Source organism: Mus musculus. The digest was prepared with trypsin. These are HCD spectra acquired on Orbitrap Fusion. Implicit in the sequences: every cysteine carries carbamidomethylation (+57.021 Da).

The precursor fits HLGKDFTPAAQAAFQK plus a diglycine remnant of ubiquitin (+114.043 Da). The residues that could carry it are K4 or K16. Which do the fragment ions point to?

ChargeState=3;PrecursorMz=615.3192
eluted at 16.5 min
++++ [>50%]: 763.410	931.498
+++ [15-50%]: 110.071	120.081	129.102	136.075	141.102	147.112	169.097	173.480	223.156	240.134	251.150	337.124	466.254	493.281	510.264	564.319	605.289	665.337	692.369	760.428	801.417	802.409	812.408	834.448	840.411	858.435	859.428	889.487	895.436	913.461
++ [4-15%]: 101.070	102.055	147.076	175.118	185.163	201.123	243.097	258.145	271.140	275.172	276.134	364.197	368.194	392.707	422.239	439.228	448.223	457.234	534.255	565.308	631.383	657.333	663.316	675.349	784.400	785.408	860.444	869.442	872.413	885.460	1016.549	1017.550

y7+ at 763.410, y8+ at 834.448 and y9+ at 931.498: consistent with K4, not with K16. The position is K4, as in HLGK[GG]DFTPAAQAAFQK.

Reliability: firm
What each peak is:
101.070,Imm-Q
110.071,Imm-H
120.081,Imm-F
129.102,y1-H2O+
141.102,PA-CO internal
147.112,y1+
169.097,PA internal
223.156,a2+
240.134,PAA internal
251.150,b2+
258.145,y2-NH3+
271.140,AAQ internal
275.172,y2+
276.134,FQ internal
368.194,PAAQ internal
422.239,y3+
439.228,PAAQA internal
448.223,b7-H2O++
457.234,b7++
466.254,y9++
493.281,y4+
510.264,PAAQAA internal
564.319,y5+
665.337,b5+
675.349,y6-NH3+
692.369,y6+
763.410,y7+
785.408,b14++
812.408,b6+
834.448,y8+
840.411,b15-H2O++
885.460,a7+
895.436,b7-H2O+
913.461,b7+
931.498,y9+